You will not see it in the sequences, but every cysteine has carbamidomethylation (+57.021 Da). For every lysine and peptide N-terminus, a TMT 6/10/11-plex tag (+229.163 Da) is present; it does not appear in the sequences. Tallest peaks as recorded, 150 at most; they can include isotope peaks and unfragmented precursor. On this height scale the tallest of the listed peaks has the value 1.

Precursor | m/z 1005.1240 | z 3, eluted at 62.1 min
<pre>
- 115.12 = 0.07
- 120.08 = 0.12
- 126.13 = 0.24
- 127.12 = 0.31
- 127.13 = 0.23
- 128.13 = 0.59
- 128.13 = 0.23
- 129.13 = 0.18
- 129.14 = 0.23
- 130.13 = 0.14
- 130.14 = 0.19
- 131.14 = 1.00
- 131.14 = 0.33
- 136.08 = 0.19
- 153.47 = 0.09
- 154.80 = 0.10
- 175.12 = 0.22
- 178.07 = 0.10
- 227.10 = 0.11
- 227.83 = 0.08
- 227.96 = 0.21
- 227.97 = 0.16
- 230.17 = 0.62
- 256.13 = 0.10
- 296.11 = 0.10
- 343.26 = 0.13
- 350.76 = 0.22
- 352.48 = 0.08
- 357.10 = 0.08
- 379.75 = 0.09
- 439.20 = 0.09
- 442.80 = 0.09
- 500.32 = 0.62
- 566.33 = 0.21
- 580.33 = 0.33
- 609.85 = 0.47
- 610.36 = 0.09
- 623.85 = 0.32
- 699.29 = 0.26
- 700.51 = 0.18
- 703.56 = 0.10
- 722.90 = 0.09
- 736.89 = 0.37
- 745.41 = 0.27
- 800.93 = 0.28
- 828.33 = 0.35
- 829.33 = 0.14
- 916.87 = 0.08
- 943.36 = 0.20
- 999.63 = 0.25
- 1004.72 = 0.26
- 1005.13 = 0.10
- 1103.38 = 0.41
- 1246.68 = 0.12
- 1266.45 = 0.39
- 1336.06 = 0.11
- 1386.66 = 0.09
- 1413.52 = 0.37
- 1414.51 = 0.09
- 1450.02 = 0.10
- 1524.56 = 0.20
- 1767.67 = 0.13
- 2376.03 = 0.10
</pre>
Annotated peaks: 175.12 [y1+ +R]; 699.29 [y5+]; 828.33 [y6+ +E]; 943.36 [y7+ +D]; 1103.38 [y8+ +C]; 1266.45 [y9+ +Y]; 1413.52 [y10+ +F]; 1767.67 [y13+ +PEQ]; 1336.06 [y19++]; 343.26 [b1+ +L]; 700.51 [b2+ +K]; 350.76 [b2++]; 442.80 [b4++ +PS]; 999.63 [b5+ +D]; 500.32 [b5++]; 580.33 [b6++ +C]; 1246.68 [b7+ +S]; 623.85 [b7++]; 736.89 [b9++ +PE]; 800.93 [b10++ +Q]; 1524.56 [y11-NH3+]; 1005.13 [precursor+++]; 227.10 [internal PE]; 439.20 [internal QFY]; 120.08 [immonium F]; 136.08 [immonium Y]; 230.17 [tag ion]; 126.13 [reporter ion]; 127.12 [reporter ion]; 127.13 [reporter ion]; 128.13 [reporter ion]; 128.13 [reporter ion]; 129.13 [reporter ion]; 129.14 [reporter ion]; 130.13 [reporter ion]; 130.14 [reporter ion]; 131.14 [reporter ion]; 131.14 [reporter ion]; 829.33 [y6+ isotope]; 1414.51 [y10+ isotope]
Likeliest peptide: LKPSDCSPEQFYCDESCYNR
Probability correct: 0.99
Mods: only the fixed ones | Precursor mass error: +1.5 ppm | Intensity explained: 77% | Bonds covered: 14 of 19 | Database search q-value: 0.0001 | Species: Drosophila melanogaster | Precursor neutral mass: 3012.350 Da | Order not fixed by the main ion series: P3-S4, P8-E9, S16-N19

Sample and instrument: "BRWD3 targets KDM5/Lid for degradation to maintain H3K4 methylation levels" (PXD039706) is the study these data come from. Origin (species): Drosophila melanogaster. Conditions of this sample: material: embryos; time: 18-24 h after egg laying; extract: anti-HA immunoprecipitation; mixed conditions: BRWD3-HA IP and Oregon-R control IP, 3 replicates each. For digestion, trypsin was used. Instrument: Orbitrap Fusion, HCD.